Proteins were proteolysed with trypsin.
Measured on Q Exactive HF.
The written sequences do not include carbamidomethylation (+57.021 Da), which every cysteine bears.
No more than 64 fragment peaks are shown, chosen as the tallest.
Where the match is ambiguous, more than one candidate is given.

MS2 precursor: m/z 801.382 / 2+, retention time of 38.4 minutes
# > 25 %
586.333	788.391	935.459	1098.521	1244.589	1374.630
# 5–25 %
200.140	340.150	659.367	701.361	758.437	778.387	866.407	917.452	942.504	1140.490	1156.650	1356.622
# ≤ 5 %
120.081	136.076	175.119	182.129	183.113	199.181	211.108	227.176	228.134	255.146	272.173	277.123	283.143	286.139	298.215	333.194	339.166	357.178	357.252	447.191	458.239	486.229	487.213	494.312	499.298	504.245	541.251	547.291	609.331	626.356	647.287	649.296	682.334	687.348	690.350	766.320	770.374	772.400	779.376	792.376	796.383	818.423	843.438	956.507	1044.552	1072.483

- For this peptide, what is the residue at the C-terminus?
  Arginine (R).

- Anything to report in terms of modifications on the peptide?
  No, none.

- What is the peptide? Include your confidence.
  1. QVEFYFSDSNLPR [very strong, 99%]

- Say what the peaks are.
  120.081 [F immonium], 136.076 [Y immonium], 175.119 [y1], 200.140 [a2], 211.108 [b2-17], 228.134 [b2], 255.146 [y2-17], 272.173 [y2], 339.166 [b3-18], 340.150 [b3-17], 357.178 [b3], 486.229 [b4-18], 487.213 [b4-17], 499.298 [y4], 504.245 [b4], 541.251 [y9-17^2], 586.333 [y5], 649.296 [b5-18], 701.361 [y6], 770.374 [y7-18], 788.391 [y7], 792.376 [prec-18^2], 917.452 [y8-18], 935.459 [y8], 1098.521 [y9], 1356.622 [y11-18], 1374.630 [y11]

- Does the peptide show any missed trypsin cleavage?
  Missed cleavages: none.

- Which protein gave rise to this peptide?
  HTH La-type RNA-binding domain-containing protein (PPAR00522_LOCUS3553, A0A7S0YBD1, Polytomella parva), residues 15 to 27.